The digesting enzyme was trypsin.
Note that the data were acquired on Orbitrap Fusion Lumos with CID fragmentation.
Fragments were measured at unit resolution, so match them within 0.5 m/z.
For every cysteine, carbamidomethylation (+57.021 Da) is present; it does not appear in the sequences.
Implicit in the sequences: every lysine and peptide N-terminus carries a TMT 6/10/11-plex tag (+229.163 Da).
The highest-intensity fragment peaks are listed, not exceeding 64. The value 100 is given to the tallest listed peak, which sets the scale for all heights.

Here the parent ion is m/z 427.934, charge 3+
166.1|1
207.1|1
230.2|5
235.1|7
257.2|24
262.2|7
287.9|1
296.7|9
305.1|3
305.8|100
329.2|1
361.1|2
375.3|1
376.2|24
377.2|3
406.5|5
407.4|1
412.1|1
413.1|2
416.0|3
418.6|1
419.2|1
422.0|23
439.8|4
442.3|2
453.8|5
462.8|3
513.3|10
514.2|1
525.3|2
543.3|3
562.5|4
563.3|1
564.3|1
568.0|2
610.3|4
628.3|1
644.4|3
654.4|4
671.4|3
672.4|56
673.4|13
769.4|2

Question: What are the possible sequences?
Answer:
* VITEPHK (high)

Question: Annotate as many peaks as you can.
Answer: 376.2 -> y1, 513.3 -> y2, 257.2 -> y2++, 610.3 -> y3, 305.8 -> y3++, 543.3 -> b3, 672.4 -> b4, 769.4 -> b5, 453.8 -> b6++, 361.1 -> y4-H2O++, 525.3 -> b3-H2O, 654.4 -> b4-H2O, 422.0 -> precursor-H2O+++, 377.2 -> y1 iso1, 514.2 -> y2 iso1, 673.4 -> b4 iso1

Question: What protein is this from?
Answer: Metaxin-1 (Mtx1, A0A0G2JU49), residues 217 to 223; the same sequence is also encoded elsewhere (other genes: 1).

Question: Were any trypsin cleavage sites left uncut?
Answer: No missed sites.

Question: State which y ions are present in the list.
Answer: y1, y2 and y3.